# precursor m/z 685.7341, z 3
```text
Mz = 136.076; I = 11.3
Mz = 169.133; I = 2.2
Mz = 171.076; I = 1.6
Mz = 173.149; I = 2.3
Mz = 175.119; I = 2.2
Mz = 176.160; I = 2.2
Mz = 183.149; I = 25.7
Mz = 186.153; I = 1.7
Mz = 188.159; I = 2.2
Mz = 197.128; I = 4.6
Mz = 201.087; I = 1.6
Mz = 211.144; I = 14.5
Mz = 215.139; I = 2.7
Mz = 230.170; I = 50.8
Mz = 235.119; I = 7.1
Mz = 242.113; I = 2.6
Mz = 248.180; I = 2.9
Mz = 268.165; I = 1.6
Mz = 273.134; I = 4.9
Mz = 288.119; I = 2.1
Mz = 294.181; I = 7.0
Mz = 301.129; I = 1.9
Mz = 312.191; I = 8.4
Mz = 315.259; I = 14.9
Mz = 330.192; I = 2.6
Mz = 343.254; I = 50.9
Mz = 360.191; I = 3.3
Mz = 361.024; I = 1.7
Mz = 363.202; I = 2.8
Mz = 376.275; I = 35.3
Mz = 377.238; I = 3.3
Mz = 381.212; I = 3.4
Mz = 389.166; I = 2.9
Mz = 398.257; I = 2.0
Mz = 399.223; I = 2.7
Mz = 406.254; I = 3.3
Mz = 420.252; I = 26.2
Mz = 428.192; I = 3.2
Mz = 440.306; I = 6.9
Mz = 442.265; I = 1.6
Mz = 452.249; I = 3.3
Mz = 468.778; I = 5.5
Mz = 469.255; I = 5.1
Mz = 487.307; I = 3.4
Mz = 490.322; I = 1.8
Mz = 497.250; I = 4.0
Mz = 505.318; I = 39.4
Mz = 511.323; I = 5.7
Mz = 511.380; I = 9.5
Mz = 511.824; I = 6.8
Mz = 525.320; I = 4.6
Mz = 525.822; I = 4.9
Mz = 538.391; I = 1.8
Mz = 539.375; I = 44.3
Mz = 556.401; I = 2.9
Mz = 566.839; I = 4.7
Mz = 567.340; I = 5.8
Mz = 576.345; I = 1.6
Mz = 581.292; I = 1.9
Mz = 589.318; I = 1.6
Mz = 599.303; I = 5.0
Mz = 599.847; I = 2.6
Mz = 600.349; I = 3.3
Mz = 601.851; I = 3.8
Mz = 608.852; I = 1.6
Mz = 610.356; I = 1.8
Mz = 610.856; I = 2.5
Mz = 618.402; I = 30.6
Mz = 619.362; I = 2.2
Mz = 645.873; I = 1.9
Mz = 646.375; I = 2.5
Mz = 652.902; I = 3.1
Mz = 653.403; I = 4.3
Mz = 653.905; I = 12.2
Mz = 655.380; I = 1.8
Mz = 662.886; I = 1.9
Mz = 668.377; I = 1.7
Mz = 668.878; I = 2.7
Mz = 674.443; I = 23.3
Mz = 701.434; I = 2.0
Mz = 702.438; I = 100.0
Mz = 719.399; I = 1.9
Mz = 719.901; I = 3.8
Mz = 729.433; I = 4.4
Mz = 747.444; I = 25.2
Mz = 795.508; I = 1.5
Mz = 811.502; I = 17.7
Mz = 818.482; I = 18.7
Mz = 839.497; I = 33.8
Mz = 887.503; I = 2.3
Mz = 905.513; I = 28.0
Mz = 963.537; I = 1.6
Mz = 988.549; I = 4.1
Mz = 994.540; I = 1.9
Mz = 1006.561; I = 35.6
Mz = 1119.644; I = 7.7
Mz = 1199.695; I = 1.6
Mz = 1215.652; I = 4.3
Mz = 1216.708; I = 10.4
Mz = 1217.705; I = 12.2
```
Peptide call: [+229.1629]-LPVYHPLTSAEIEK[+229.1629], probability 0.99
Calculated monoisotopic mass: 2054.1818 Da
Order not fixed by the main ion series: none
Ions assigned: 136.076 -> imm Y, 169.133 -> int(PV-CO), 183.149 -> int(PL-CO), 197.128 -> int(PV), 201.087 -> int(AE), 211.144 -> int(PL), 215.139 -> int(LT), 230.170 -> cleaved tag, 235.119 -> int(HP), 273.134 -> int(YH-CO), 288.119 -> int(SAE), 294.181 -> int(PLT-H2O), 301.129 -> int(YH), 312.191 -> int(PLT), 315.259 -> a(1), 343.254 -> b(1), 360.191 -> int(PVY), 376.275 -> y(1), 389.166 -> int(TSAE), 399.223 -> int(PLTS), 420.252 -> b(5)++, 440.306 -> b(2), 468.778 -> b(6)++, 487.307 -> y(2)-H2O, 497.250 -> int(PVYH), 505.318 -> y(2), 511.380 -> a(3), 525.320 -> b(7)++, 525.822 -> b(7)++ M+1, 539.375 -> b(3), 566.839 -> b(8)-H2O++, 567.340 -> b(8)-H2O++ M+1, 599.303 -> int(PLTSAE), 599.847 -> y(9)-H2O++, 600.349 -> y(9)-H2O++ M+1, 608.852 -> y(9)++, 610.356 -> b(9)-H2O++, 610.856 -> b(9)-H2O++ M+1, 618.402 -> y(3), 619.362 -> b(9)++, 645.873 -> b(10)-H2O++, 646.375 -> b(10)-H2O++ M+1, 668.377 -> y(10)-H2O++, 668.878 -> y(10)-H2O++ M+1, 674.443 -> a(4), 702.438 -> b(4), 719.399 -> b(11)++, 729.433 -> y(4)-H2O, 747.444 -> y(4), 811.502 -> a(5), 818.482 -> y(5), 839.497 -> b(5), 887.503 -> y(6)-H2O, 905.513 -> y(6), 988.549 -> y(7)-H2O, 1006.561 -> y(7), 1119.644 -> y(8), 1216.708 -> y(9), 1217.705 -> y(9) M+1

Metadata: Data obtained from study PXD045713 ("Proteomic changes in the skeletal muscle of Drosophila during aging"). In terms of species, the sample is from Drosophila melanogaster. The sample: run type: fraction series; strain: w1118; material: thorax (skeletal muscle), male; mixed conditions: age 1 week and 8 weeks; fraction: 3. Enzymatic digestion was performed using trypsin. MS instrument: Orbitrap Fusion | fragmentation: HCD.